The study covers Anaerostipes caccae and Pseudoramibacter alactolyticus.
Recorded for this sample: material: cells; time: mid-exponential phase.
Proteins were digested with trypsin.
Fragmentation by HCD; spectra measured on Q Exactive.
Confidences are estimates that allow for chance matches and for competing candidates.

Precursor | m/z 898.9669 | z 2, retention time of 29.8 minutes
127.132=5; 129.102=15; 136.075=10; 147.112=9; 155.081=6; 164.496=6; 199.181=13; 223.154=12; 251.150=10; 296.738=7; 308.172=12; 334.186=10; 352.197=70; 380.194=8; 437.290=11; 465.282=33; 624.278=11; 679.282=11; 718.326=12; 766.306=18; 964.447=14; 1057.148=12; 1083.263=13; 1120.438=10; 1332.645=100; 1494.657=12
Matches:
1. LTHLPTGIVVSC[Carbamidomethyl]QDEK, 90%
Formula: C77H129N21O26S
Calculated mass: 1795.9138 Da
Share of listed intensity explained: 70%
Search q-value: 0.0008
Source protein: Peptide chain release factor 1 (prfA, B0M9E9)
Residues: 244-259
Organism: Anaerostipes caccae
Measured neutral mass: 1795.919 Da
Peak labels: {"y1 +K": 147.112, "y5": 679.282, "y6 +S": 766.306, "y8 +VV": 964.447, "y12": 1332.645, "b3 +LTH": 352.197, "b4 +L": 465.282, "y1-H2O": 129.102, "b3-H2O": 334.186, "a4": 437.290, "int(HL-CO)": 223.154, "int(HL)": 251.150}